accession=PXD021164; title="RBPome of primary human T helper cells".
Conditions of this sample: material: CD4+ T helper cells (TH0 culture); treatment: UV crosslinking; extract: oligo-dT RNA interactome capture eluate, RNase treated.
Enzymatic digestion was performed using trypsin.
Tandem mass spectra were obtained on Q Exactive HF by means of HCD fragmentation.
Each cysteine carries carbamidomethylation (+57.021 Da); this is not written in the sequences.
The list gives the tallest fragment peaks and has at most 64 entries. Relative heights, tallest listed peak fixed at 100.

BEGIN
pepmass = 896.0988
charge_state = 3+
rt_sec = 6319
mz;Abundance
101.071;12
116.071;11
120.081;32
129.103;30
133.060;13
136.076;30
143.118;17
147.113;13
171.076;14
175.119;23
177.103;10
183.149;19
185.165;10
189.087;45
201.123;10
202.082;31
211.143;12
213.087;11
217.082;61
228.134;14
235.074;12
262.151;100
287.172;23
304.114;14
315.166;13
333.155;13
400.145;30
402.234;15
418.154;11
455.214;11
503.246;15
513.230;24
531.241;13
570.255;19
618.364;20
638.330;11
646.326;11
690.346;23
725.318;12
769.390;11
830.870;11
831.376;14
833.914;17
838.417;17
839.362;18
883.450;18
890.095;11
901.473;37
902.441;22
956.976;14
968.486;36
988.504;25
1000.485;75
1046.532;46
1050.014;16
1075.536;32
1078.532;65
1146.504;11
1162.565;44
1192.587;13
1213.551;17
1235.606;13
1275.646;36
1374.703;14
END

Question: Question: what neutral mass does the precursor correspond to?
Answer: Result 2685.275 Da; calc: (m/z − 1.00728) × 3.

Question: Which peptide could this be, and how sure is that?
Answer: SESGGLGVSM(+15.99)VEYVLSSSPADKLDSR
Confidence in the match: high, 99%
Other contenders: -

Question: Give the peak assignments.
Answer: 136.08: Imm-Y; 175.12: y(1); 189.09: a(2); 201.12: internal-LS; 202.08: internal-SGG; 217.08: b(2); 228.13: internal-GGL; 235.07: internal-SM(+15.99); 262.15: y(2); 304.11: b(3); 315.17: internal-ADK; 400.15: b(5)-H2O; 418.15: b(5); 503.25: a(6); 513.23: b(6)-H2O; 531.24: b(6); 570.26: b(7)-H2O; 638.33: y(12)²⁺; 769.39: y(14)²⁺; 833.91: y(15)²⁺; 883.45: y(16)²⁺; 890.10: prec-H2O³⁺; 901.47: y(8); 956.98: y(17)²⁺; 968.49: y(18)-CH4SO²⁺; 988.50: y(9); 1000.49: y(18)²⁺; 1046.53: y(20)-CH4SO²⁺; 1050.01: y(19)²⁺; 1075.54: y(10); 1078.53: y(20)²⁺; 1162.57: y(11); 1235.61: y(24)²⁺; 1275.65: y(12)

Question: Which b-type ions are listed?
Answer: b2, b3, b5 and b6.

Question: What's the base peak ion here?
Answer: The peak at m/z 262.151 is the ion y(2), which here means the last 2 residues (SR), charge 1+.

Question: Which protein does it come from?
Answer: Pumilio homolog 2 (PUM2, Q8TB72), residues 85 to 110.